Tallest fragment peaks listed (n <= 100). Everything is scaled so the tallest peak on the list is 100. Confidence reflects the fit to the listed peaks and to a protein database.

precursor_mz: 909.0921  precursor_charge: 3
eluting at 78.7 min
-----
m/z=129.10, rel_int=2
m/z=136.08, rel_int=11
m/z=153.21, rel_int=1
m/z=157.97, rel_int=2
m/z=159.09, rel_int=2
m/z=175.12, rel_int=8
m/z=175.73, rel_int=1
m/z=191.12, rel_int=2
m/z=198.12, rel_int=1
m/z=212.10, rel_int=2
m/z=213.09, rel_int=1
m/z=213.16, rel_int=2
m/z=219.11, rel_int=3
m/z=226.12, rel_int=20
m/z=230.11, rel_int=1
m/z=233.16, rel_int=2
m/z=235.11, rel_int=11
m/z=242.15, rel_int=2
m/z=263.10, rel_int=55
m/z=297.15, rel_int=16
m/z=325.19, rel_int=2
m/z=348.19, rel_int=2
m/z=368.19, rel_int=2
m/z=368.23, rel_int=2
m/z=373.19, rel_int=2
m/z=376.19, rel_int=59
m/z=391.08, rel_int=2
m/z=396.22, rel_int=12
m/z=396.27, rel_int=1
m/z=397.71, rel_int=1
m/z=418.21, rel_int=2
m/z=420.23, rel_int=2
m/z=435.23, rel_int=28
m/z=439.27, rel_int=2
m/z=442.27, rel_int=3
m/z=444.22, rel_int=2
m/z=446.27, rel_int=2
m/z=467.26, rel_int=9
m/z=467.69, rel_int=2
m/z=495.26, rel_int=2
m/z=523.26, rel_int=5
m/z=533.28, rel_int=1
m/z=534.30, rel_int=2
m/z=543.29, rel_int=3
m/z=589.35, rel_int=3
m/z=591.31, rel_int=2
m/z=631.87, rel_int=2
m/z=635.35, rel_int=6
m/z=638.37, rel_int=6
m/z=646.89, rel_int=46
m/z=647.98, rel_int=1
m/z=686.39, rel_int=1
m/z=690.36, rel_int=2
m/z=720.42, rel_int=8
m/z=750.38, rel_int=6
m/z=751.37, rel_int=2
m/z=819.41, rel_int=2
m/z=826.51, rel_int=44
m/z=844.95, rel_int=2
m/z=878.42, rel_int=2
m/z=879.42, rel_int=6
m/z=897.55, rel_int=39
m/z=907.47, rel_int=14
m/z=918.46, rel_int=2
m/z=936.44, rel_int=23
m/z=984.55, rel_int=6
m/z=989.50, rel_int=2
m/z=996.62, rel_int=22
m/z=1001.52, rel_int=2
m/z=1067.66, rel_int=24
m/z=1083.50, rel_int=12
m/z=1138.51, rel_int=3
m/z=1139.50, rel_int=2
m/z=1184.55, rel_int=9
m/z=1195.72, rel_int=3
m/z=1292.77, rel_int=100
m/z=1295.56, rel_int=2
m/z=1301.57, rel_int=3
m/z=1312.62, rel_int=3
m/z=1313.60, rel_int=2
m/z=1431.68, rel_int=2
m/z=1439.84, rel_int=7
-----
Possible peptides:
- AFIGAMVNGM(ox)EYLQTFGEDTVPYR (confidence 90%)
- AFIGAM(ox)VNGMEYLQTFGEDTVPYR (confidence 5%)
Localization is not certain.
Modifications: oxidation on M10 | Elemental formula: C122H181N29O38S2 | Calculated monoisotopic mass: 2724.2564 Da | Precursor mass error: -0.7 ppm | Species: Synechocystis sp. | Observed mass: 2724.254 Da | Order taken from the database: A1-F2, I3-V7, N8-L13, P22-Y23
Peaks accounted for for the leading candidate: 435.23 [y3], 936.44 [y8], 1083.50 [y9], 136.08 [imm Y], 1184.55 [y10], 175.12 [y1], 750.38 [y6], 879.42 [y7], 635.35 [y5], 219.11 [b2], 1312.62 [y11], 418.21 [y3-NH3], 534.30 [y4], 690.36 [b7], 191.12 [a2]

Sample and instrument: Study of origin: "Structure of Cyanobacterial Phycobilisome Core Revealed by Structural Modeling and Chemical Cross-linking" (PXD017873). Sample organism: Synechocystis sp. PCC 6803 substr. GT-S. The study aims to model the structure of the cyanobacterial phycobilisome core and its coupling to the photosystems. Isolated phycobilisome core preparations were cross-linked with an isotope-coded cross-linker, and the cross-links were identified by mass spectrometry. The cross-link restraints were combined with homology modeling. The proteins had been digested by trypsin. Data acquired on Q Exactive HF.